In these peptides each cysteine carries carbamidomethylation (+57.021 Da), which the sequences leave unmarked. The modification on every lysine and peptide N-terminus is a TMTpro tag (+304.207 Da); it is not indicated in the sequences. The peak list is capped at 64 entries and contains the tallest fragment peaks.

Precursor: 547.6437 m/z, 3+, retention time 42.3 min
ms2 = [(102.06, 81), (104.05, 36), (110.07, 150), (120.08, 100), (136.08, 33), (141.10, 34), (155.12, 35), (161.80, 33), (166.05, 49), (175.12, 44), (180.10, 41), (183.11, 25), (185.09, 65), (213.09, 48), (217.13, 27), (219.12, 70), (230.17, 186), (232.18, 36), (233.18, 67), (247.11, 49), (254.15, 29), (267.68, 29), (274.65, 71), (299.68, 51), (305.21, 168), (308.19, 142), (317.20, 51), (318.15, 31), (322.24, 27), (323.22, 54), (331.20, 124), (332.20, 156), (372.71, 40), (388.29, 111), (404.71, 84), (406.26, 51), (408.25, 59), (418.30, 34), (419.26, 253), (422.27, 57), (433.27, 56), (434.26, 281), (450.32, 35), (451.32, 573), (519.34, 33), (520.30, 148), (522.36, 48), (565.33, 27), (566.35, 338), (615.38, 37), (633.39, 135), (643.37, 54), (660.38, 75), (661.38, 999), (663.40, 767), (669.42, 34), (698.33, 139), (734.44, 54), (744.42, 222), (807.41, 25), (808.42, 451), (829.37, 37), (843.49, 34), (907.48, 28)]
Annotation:
451.32,y1
566.35,y2
663.40,y3
332.20,y3^2
734.44,y4
419.26,b1
661.38,b3
808.42,b4
907.48,b5
408.25,y5-H2O^2
643.37,b3-H2O
744.42,b4-CH4SO
843.49,b5-CH4SO
520.30,a2
633.39,a3
185.09,int(PD-CO)
213.09,int(PD)
219.12,int(M[+15.9949]V-CO)
247.11,int(M[+15.9949]V)
318.15,int(M[+15.9949]VA)
102.06,imm E
104.05,imm M
305.21,intact tag
Likeliest peptide: NEIM[+15.9949]VAPDK - 0.99
Chemical formula: C59[13C]14H123N13[15N]4O22S
Matched intensity: 65%
Bond coverage: 7 of 8
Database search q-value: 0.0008
Neutral mass: 1639.909 Da

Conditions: Species of origin: Homo sapiens. The sample: strain: PC3; fraction: 7. Proteins were subjected to digestion with trypsin. Which instrument and fragmentation? Q Exactive and HCD.